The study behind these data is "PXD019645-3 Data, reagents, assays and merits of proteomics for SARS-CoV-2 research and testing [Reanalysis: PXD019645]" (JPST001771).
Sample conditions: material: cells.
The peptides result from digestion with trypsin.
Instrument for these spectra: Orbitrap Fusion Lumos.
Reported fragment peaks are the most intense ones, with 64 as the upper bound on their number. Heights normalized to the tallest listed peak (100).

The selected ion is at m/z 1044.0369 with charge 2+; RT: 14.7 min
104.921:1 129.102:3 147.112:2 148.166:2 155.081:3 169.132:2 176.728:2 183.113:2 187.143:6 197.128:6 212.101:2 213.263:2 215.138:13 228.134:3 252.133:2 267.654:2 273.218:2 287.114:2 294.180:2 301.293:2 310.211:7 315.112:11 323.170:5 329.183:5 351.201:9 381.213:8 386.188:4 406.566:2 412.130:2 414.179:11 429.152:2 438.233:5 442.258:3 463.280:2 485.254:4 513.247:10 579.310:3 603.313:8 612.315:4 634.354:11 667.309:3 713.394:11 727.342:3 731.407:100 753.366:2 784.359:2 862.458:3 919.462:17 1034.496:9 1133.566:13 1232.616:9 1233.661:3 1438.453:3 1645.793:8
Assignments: 731.407 [y7], 919.462 [y9], 215.138 [b2], 1133.566 [y11], 414.179 [int(PGC[Carbamidomethyl]V)], 315.112 [int(PGC[Carbamidomethyl])], 634.354 [y6], 713.394 [y7-H2O], 513.247 [int(PGC[Carbamidomethyl]VV)], 1034.496 [y10], 351.201 [int(PPGV)], 1232.616 [y12], 1645.793 [y16], 381.213 [y3], 310.211 [b3-H2O], 187.143 [a2], 197.128 [b2-H2O], 329.183 [int(TIN)], 438.233 [int(PPGVS)], 612.315 [int(PGC[Carbamidomethyl]VVV)], 442.258 [b4], 862.458 [y8], 155.081 [int(PG)], 579.310 [b6-NH3], 228.134 [int(IN)], 129.102 [y1-H2O], 212.101 [int(NP)], 252.133 [int(PPG)], 147.112 [y1], 429.152 [int(NPGC[Carbamidomethyl])], 294.180 [y2]
Possible identities: {"ITINPGC[Carbamidomethyl]VVVDGMPPGVSFK": "confident, 99%"}
Chemical formula: C93H151N23O27S2
Calculated monoisotopic mass: 2086.0591 Da
Precursor error: +0.1 ppm
Matched intensity: 83%
Bond coverage: 12 of 19
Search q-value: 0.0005
Order not shown by the fragments: I1-T2, I3-N4, P5-V8, P15-V17